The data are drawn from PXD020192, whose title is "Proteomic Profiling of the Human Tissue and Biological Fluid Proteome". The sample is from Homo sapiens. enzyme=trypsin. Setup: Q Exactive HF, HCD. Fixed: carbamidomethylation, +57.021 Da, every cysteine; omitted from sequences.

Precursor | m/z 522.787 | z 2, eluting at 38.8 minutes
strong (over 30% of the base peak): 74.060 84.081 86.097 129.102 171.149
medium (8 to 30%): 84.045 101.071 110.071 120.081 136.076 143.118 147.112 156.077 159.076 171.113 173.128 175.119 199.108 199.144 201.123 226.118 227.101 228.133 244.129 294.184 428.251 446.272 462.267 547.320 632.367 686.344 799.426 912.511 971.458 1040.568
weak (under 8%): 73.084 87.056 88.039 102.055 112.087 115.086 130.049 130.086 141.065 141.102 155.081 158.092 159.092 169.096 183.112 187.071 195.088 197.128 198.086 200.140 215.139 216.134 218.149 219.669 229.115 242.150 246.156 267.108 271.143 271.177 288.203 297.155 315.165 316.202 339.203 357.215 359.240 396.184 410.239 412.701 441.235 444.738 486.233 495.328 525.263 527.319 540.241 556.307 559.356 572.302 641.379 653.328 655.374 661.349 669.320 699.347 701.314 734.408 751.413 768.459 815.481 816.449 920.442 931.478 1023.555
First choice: LDEQLSIAR [90%]
Mods: none
Elemental formula: C44H77N13O16
Share of listed intensity explained: 27%
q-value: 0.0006
Source protein: Serine/threonine-protein phosphatase CPPED1 (CPPED1, Q9BRF8)
Residues: 185-193
Taxon: Homo sapiens
Measured neutral mass: 1043.559 Da
Peptide ends: one end was not made by the enzyme
Order not fixed by the main ion series: E3-Q4
Assigned peaks:
175.119 → y1
246.156 → y2
359.240 → y3
446.272 → y4
559.356 → y5
816.449 → y7
931.478 → y8
229.115 → b2
686.344 → b6
799.426 → b7
158.092 → y1-NH3
271.177 → y5-H2O²⁺
669.320 → b6-NH3
201.123 → a2
84.045 → Imm-E-H2O
86.097 → Imm-L/I
88.039 → Imm-D
101.071 → Imm-Q
102.055 → Imm-E
112.087 → Imm-R-NH3